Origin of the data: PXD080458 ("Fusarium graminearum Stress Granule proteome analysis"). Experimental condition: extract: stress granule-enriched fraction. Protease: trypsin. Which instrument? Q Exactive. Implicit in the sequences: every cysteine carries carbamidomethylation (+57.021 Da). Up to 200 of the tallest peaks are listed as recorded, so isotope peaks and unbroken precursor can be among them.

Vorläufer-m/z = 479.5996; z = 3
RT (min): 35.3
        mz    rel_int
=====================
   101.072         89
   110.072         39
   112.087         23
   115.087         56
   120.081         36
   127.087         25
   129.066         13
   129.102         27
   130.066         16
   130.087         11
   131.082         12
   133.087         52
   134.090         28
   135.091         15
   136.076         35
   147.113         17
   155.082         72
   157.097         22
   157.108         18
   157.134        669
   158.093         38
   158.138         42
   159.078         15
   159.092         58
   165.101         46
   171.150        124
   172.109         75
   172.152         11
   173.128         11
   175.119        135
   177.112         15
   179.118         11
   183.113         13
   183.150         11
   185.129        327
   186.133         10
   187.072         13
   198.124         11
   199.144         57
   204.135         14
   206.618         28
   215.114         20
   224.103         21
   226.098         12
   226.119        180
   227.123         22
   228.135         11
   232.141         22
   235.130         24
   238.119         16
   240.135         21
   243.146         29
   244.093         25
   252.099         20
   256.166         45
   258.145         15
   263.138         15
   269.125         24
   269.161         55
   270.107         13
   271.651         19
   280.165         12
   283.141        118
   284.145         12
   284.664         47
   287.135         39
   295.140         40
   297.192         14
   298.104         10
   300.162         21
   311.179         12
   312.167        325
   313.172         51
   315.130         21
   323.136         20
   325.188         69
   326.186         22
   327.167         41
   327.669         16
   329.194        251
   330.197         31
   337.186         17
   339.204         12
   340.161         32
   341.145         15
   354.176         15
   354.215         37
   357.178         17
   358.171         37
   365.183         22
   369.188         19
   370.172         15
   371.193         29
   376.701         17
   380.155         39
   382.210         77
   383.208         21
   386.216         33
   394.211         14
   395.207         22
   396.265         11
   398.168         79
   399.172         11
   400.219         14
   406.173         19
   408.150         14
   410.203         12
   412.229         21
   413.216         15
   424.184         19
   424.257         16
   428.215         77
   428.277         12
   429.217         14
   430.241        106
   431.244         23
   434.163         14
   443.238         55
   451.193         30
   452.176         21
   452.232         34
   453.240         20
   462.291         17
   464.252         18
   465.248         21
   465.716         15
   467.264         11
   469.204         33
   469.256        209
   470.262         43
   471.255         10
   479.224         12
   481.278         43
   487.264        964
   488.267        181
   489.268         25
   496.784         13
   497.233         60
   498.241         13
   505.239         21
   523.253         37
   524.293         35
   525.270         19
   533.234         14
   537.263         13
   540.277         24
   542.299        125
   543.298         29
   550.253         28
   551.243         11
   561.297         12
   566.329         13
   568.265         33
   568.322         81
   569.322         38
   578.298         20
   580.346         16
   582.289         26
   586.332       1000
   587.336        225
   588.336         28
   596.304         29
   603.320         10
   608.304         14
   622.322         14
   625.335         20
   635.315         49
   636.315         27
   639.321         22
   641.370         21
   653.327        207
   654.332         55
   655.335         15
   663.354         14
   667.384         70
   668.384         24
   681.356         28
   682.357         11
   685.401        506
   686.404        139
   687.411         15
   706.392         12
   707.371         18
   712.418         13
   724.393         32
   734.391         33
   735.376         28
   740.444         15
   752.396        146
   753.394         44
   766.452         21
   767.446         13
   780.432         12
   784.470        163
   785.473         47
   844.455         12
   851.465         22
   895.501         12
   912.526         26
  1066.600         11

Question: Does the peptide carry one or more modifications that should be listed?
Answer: No reportable modification.

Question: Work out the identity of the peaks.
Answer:
- y1, 175.119
- y2, 232.141
- y3, 329.194
- y3 2+, 165.101
- y4, 430.241
- y5, 487.264
- y6, 586.332
- y7, 685.401
- y8, 784.470
- y9, 912.526
- y11, 1066.600
- b2, 185.129
- b3, 256.166
- b4, 371.193
- b5, 428.215
- b6, 525.270
- b7, 653.327
- b8, 752.396
- b9, 851.465
- y1-H2O, 157.108
- y1-NH3, 158.093
- y2-NH3, 215.114
- y3-NH3, 312.167
- y4-H2O, 412.229
- y4-NH3, 413.216
- y4-H2O 2+, 206.618
- y5-H2O, 469.256
- y5-H2O 2+, 235.130
- y6-H2O, 568.322
- y6-H2O 2+, 284.664
- y7-H2O, 667.384
- y8-H2O, 766.452
- y9-NH3, 895.501
- y10-NH3 2+, 496.784
- b5-H2O, 410.203
- b7-H2O, 635.315
- b8-H2O, 734.391
- b8-NH3, 735.376
- a2, 157.134
- a5, 400.219
- a7, 625.335
- int(GP-CO), 127.087
- int(VG-CO), 129.102
- int(GT-CO), 131.082
- int(GP), 155.082
- int(VG), 157.097
- int(GT), 159.078
- int(VV-CO), 171.150
- int(AD), 187.072
- int(PQ-CO), 198.124
- int(VV), 199.144
- int(PQ), 226.119
- int(QV), 228.135
- int(VGT-H2O), 240.135
- int(ADG), 244.093
- int(VGT), 258.145
- int(DGP), 270.107
- int(GPQ), 283.141
- int(PQV), 325.188
- int(ADGP), 341.145
- int(LADG), 357.178
- int(GPQV), 382.210
- int(DGPQ), 398.168
- int(PQVV), 424.257
- int(PQVVVG), 580.346
- Imm-Q, 101.072
- Imm-R-NH3, 112.087
- a2 isotope, 158.138
- int(VV-CO) isotope, 172.152
- b2 isotope, 186.133
- int(PQ) isotope, 227.123
- int(GPQ) isotope, 284.145
- y3-NH3 isotope, 313.172
- y3 isotope, 330.197
- int(DGPQ) isotope, 399.172
- b5 isotope, 429.217
- y4 isotope, 431.244
- y5-H2O isotope, 470.262
- y5 isotope, 488.267
- y5 2nd isotope, 489.268
- y6-H2O isotope, 569.322
- y6 isotope, 587.336
- y6 2nd isotope, 588.336
- b7-H2O isotope, 636.315
- b7 isotope, 654.332
- b7 2nd isotope, 655.335
- y7-H2O isotope, 668.384
- y7 isotope, 686.404
- y7 2nd isotope, 687.411
- b8 isotope, 753.394
- y8 isotope, 785.473

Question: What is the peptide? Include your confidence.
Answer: ALADGPQVVVGTPGR (prob. 0.99)

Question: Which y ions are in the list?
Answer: y1, y2, y3, y4, y5, y6, y7, y8, y9 and y11.